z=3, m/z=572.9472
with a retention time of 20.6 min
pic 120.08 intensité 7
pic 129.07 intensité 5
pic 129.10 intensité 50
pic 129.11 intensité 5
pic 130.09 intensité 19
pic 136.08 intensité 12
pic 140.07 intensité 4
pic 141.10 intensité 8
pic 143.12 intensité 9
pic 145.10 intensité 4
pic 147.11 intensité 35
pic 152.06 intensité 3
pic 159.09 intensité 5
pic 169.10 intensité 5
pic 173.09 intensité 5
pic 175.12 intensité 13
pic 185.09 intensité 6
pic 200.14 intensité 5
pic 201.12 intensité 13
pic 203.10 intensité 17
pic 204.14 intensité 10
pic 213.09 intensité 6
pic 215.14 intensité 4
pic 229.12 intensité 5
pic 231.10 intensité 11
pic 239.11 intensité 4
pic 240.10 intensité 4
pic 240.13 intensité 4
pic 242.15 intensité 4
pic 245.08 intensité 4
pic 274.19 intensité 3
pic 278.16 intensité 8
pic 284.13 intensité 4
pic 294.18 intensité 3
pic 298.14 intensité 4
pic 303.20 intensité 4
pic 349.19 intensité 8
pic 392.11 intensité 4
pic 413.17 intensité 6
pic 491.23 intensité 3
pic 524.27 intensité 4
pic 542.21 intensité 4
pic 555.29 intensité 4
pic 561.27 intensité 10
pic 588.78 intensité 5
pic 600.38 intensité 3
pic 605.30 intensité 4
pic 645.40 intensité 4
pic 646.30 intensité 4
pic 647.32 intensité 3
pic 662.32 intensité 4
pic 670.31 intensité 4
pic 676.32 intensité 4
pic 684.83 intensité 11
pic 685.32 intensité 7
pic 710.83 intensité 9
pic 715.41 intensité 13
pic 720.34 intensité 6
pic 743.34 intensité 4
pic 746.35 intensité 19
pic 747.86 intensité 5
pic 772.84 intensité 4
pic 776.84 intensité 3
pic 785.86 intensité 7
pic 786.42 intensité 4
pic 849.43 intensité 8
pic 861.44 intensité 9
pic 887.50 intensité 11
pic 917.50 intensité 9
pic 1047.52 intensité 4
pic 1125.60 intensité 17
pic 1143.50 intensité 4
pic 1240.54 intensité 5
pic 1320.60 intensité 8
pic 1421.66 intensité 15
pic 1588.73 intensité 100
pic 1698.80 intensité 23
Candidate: KPAEDEWGK(me)TPDAMK
Chance of being right: 90%
Alternatives: -
Elemental formula: C75H117N19O25S; Theoretical neutral mass: 1715.8189 Da; Mass error: +0.5 ppm; Bonds covered: 12 of 14; Protein: Ferritin light chain (FTL, P02792); Residues: 84-98; Precursor neutral mass: 1715.820 Da; Residues whose order the peaks leave open: G8-K9, P11-D12
Ions assigned:
y1-H2O	129.10
y1-NH3	130.09
internal-PA-CO	141.10
y1	147.11
imm(W)	159.09
internal-PA	169.10
internal-PD-CO	185.09
internal-GK(me)	200.14
internal-PD	213.09
internal-ED	245.08
y2	278.16
internal-PDA	284.13
internal-PAE	298.14
y3	349.19
internal-PAED	413.17
y9²⁺	524.27
internal-PAEDE	542.21
y5	561.27
y10²⁺	588.78
y11²⁺	646.30
y6	662.32
b6	670.31
b12-NH3²⁺	676.32
b12²⁺	684.83
y12²⁺	710.83
b13²⁺	720.34
y13²⁺	746.35
b14²⁺	785.86
y7-H2O	786.42
y8	861.44
y9	1047.52
b13-H2O	1421.66
y14	1588.73

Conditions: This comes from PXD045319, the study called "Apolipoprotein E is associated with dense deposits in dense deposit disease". Sample source (organism): Homo sapiens. Recorded for this sample: material: laser-microdissected glomeruli (FFPE kidney biopsy). The protein sample was treated with trypsin for digestion.